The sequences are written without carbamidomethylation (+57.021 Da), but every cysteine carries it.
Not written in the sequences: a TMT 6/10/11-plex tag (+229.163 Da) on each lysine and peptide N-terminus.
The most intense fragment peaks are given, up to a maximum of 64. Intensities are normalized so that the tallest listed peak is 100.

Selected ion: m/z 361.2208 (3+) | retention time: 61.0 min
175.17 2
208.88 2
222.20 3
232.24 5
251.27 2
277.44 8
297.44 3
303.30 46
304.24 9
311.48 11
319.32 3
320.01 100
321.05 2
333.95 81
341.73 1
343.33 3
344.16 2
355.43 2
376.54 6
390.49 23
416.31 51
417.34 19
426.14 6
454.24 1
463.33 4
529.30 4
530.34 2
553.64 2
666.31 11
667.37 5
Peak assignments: y2 (232.24) | y3 (303.30) | y4 (416.31) | y5++ (277.44) | b1 (343.33) | b2 (529.30) | b3 (666.31) | b3++ (333.95) | b4++ (390.49) | b5++ (426.14) | y4 isotope (417.34) | b2 isotope (530.34) | b3 isotope (667.37)
Best candidate: LWHLAGR (very strong, 99%)
Explained intensity: 63%
Backbone bonds with an ion: 5 of 6
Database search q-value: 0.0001
Source protein: tRNA (34-2'-O)-methyltransferase regulator WDR6 (Wdr6, Q99ME2)
Position in protein: 324-330
Organism: Mus musculus
Observed mass: 1080.641 Da

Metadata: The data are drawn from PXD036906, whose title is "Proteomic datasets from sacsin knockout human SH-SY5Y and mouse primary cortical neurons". Sample from Mus musculus. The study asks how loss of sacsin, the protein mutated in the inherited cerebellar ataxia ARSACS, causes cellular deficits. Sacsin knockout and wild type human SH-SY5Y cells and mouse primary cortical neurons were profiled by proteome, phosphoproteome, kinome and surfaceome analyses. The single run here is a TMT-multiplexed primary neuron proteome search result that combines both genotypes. Digest: trypsin. MS/MS fragmentation: CID. Expect fragment mass errors of up to 0.5 m/z.